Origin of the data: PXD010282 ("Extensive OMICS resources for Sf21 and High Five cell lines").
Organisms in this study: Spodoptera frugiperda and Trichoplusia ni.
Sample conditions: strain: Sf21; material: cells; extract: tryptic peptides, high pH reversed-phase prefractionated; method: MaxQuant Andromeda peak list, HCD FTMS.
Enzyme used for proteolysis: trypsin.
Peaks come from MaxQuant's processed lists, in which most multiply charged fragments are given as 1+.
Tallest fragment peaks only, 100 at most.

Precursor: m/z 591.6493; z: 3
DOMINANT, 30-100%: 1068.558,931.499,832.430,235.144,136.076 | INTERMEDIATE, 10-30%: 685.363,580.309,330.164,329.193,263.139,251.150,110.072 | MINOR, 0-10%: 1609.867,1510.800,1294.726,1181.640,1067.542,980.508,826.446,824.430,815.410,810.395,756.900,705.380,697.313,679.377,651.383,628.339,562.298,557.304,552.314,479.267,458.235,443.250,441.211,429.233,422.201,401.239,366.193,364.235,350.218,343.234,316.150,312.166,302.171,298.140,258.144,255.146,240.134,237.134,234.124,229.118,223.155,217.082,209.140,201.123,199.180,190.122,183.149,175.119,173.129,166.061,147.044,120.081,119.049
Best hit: YVTDILHVFGAVEGPR (99%)
Monoisotopic mass: 1771.9257 Da | Matched intensity: 87% | Bonds covered: 13 of 15 | Measured neutral mass: 1771.926 Da
What each peak is:
y1 175.119
y3 329.193
y4 458.235
y5 557.304
y6 628.339
y7 685.363
y8 832.430
y9 931.499
y10 1068.558
y11 1181.640
y12 1294.726
y14 1510.800
y15 1609.867
b2 263.139
b6 705.380
y2-NH3 255.146
y3-NH3 312.166
y4-NH3 441.211
y8-NH3 815.410
b7-H2O 824.430
a2 235.144
internal VT-CO 173.129
internal VT 201.123
internal HV-CO 209.140
internal TD 217.082
internal LH-CO 223.155
internal DI 229.118
internal HV 237.134
internal LH 251.150
internal VTD-H2O 298.140
internal VTD 316.150
internal TDI 330.164
internal LHV 350.218
internal ILH 364.235
internal VTDI 429.233
internal TDIL 443.250
Imm-H 110.072
Imm-F 120.081
Imm-Y 136.076